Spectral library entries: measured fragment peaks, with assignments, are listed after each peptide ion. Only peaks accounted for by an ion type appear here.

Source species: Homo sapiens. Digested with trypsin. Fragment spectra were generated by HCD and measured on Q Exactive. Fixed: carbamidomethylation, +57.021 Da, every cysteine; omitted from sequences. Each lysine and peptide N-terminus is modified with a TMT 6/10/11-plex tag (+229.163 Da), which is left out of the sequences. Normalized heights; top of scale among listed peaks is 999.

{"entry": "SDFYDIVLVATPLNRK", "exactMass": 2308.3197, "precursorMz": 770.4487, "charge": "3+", "peaks": [[120.081, 101, "imm(F)"], [136.076, 142, "imm(Y)"], [185.165, 45, "int IV-CO"], [213.160, 62, "int IV"], [230.170, 559, "intact tag"], [279.097, 67, "int YD"], [289.207, 41, "a1+"], [317.202, 55, "b1+"], [376.276, 233, "y1+"], [420.268, 54, "y5-NH3++"], [426.166, 66, "int DFY"], [428.783, 73, "y5++"], [432.229, 334, "b2+"], [579.298, 201, "b3+"], [620.902, 62, "y9++"], [629.393, 81, "y3-NH3+"], [726.979, 87, "y11++"], [742.361, 95, "b4+"], [764.443, 47, "p-H2O+++"], [839.531, 215, "y5-NH3+"], [856.558, 252, "y5+"], [857.388, 999, "b5+"], [940.579, 45, "y6-NH3+"], [957.604, 108, "y6+"], [970.472, 483, "b6+"], [1011.613, 80, "y7-NH3+"], [1028.641, 274, "y7+"], [1069.539, 300, "b7+"], [1110.690, 41, "y8-NH3+"], [1127.712, 200, "y8+"], [1182.623, 128, "b8+"], [1240.799, 180, "y9+"], [1339.863, 117, "y10+"]]}
Confidence in the match: almost certain

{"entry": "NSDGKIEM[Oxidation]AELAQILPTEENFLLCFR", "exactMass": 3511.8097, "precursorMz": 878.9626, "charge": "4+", "peaks": [[120.081, 125, "imm(F)"], [175.119, 172, "y1+"], [230.170, 499, "intact tag"], [322.188, 65, "y2+"], [457.192, 104, "int PTEE"], [465.192, 75, "y3-NH3+"], [480.779, 58, "b5++"], [482.218, 136, "y3+"], [537.323, 120, "b6++"], [546.271, 200, "b3+"], [595.302, 223, "y4+"], [601.841, 173, "b7++"], [708.384, 163, "y5+"], [855.457, 122, "y6+"], [969.496, 170, "y7+"], [1098.539, 154, "y8+"], [1227.579, 123, "y9+"], [1328.622, 150, "y10+"], [1407.672, 96, "y11-H2O+"], [1408.660, 98, "y11-NH3+"], [1425.681, 999, "y11+"], [1538.760, 94, "y12+"]]}
Confidence in the match: almost certain